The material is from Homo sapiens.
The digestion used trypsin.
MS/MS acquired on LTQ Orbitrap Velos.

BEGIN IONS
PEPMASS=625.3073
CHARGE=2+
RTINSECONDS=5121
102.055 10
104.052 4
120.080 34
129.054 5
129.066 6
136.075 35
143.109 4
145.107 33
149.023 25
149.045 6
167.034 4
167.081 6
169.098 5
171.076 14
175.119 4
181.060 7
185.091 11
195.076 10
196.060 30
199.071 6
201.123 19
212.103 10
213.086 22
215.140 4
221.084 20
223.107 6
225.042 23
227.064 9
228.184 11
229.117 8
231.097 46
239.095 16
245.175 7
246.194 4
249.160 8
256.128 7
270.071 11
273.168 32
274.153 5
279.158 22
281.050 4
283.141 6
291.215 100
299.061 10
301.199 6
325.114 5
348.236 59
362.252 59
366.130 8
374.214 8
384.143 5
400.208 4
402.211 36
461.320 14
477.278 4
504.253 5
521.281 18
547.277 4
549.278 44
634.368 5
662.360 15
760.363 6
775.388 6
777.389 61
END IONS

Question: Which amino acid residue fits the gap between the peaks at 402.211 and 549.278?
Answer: The gap equals 147.067 and corresponds to phenylalanine (F), which has a residue mass of 147.068.

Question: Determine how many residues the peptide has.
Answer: Length: 9 residues.

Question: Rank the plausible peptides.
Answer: [+144.1021]-QEFLDIEDP
Assignment confidence: 99%

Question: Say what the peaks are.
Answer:
231.097  y2
273.168  b1
402.211  b2
549.278  b3
662.360  b4
777.389  b5
213.086  y2-H2O
760.363  b5-NH3
245.175  a1
374.214  a2
521.281  a3
634.368  a4
102.055  immonium E
120.080  immonium F

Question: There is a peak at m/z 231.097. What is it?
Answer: Assignment for m/z 231.097: y2, i.e. the last 2 residues (DP), charge 1+.

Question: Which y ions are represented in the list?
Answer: y2.

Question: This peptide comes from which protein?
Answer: Metalloproteinase inhibitor 2 (TIMP2, P16035), residues 212 to 220.

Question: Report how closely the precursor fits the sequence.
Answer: The calculated m/z comes out at 625.3071, for an error of +0.4 ppm.